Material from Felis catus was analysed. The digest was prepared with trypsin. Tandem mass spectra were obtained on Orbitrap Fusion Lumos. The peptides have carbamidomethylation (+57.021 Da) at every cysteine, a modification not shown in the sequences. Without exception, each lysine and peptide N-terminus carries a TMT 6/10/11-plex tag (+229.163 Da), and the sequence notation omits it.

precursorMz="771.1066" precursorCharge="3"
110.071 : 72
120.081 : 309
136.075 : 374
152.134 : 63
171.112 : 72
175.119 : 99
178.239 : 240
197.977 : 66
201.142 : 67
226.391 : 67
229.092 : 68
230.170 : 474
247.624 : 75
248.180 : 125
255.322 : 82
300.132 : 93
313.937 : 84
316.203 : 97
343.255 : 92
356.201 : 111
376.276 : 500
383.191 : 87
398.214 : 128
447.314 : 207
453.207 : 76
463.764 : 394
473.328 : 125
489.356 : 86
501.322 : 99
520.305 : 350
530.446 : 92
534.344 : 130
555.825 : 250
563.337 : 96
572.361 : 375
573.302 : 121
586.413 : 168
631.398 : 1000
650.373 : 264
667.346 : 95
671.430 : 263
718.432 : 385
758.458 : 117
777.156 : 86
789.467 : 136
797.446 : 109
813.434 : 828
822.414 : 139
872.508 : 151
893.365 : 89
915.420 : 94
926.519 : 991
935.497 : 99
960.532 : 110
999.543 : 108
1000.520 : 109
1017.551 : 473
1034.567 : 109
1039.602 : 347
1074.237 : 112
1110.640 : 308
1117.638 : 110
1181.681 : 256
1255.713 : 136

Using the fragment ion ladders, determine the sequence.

Precursor record: m/z 771.1066 | charge 3+ | neutral mass 2310.298 Da.

y series | from C-terminus | start H2O + H+ (19.018):
y1 376.276: +357.258 = K(+229.16)
y2 447.314: +71.038 = A
y3 534.344: +87.030 = S
y4 631.398: +97.054 = P
y5 718.432: +87.034 = S
y6 789.467: +71.035 = A
y8 960.532: +171.065 = a gap, perhaps G + N
y9 1017.551: +57.019 = G
The whole peptide (MH+) lies 1293.75 above the last y ion, matching a gap (residues unknown)

We read the b series from the N-terminus, starting from a proton (1.007):
b(n) 563.337: +562.330 = a gap, perhaps F + W, after taking off the terminal +229.16
b(n) 650.373: +87.036 = S
b(n) 813.434: +163.061 = Y
b(n) 926.519: +113.085 = L/I
b(n) 1039.602: +113.083 = L/I
b(n) 1110.640: +71.038 = A
b(n) 1181.681: +71.041 = A

From b 1181.681, y 1017.551 and the neutral mass: 113.08 = L/I

Partial sequence: [gap 562.330]SYLLAALG[gap 171.065]ASPSAK. Each L may be isoleucine.

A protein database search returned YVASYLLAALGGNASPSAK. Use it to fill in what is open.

(tmt)-YVA accounts for the 562.330 gap (calc. 562.332).
GN accounts for the 171.065 gap (calc. 171.064).
Peptide mass: 2310.299 Da (calculated).

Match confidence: 0.99
Fragment ions: 376.28 -> y1; 447.31 -> y2; 534.34 -> y3; 631.40 -> y4; 316.20 -> y4++; 718.43 -> y5; 789.47 -> y6; 960.53 -> y8; 1017.55 -> y9; 563.34 -> b3; 650.37 -> b4; 813.43 -> b5; 926.52 -> b6; 1039.60 -> b7; 1110.64 -> b8; 1181.68 -> b9; 999.54 -> y9-H2O; 1000.52 -> y9-NH3; 171.11 -> int(VA); 229.09 -> int(GGN); 300.13 -> int(GGNA); 136.08 -> imm. Y; 230.17 -> tag ion